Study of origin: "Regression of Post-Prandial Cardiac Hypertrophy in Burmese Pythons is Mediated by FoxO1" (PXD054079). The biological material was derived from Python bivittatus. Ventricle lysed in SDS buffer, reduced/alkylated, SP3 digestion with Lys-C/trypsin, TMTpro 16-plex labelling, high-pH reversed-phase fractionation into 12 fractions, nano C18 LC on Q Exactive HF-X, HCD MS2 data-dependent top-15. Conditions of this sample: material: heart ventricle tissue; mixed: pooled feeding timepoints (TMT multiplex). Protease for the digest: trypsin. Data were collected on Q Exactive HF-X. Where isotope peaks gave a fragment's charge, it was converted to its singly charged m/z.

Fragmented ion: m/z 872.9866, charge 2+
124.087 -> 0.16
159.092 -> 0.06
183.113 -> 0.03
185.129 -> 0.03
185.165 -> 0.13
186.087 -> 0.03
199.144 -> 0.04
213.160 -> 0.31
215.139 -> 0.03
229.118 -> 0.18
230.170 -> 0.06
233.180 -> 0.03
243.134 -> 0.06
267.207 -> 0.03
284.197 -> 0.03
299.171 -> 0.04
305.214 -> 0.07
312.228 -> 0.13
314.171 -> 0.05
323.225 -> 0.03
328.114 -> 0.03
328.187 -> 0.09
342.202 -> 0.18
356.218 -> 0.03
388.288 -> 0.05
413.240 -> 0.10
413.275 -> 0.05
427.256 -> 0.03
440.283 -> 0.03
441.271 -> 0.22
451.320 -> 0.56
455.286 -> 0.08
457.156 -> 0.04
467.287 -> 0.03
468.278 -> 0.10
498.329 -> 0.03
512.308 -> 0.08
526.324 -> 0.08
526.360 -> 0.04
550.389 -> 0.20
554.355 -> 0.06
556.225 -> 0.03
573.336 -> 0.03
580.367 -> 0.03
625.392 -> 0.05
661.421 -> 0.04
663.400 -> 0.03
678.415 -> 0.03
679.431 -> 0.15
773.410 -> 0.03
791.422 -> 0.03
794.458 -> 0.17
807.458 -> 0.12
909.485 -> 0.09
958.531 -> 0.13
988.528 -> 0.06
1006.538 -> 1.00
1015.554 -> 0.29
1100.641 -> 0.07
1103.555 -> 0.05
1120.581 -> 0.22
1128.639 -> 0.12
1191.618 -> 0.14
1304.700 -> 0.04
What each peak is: 451.32: y1 +K[TMTpro]; 550.39: y2 +V; 679.43: y3 +E; 794.46: y4 +D; 909.49: y5 +D; 1006.54: y6 +P; 1120.58: y7 +N; 1191.62: y8 +A; 1304.70: y9 +L; 213.16: b2 +LV; 312.23: b3 +V; 441.27: b4 +E; 554.36: b5 +L; 625.39: b6 +A; 661.42: y3-H2O; 988.53: y6-H2O; 1103.56: y7-NH3; 185.17: a2; 413.28: a4; 526.36: a5; 185.13: LA internal; 186.09: AN internal; 199.14: VV internal; 215.14: EL-CO internal; 229.12: VE internal; 243.13: EL internal; 299.17: LAN internal; 314.17: ELA internal; 328.11: PDD internal; 328.19: VVE internal; 342.20: VEL internal; 413.24: VELA internal; 457.16: PDDE internal; 556.23: PDDEV internal; 305.21: intact tag
Ranked matches:
1. LVVELANPDDEVK[TMTpro] (secure)
Modifications: a TMTpro tag on K13
Monoisotopic mass: 1743.9579 Da
Share of listed intensity explained: 72%
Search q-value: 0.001
Source protein: Myosin-binding protein C, cardiac-type-like (LOC103067958, A0A9F2R9T7)
Residues: 391-403
Measured neutral mass: 1743.959 Da
Order not shown by the fragments: L1-V2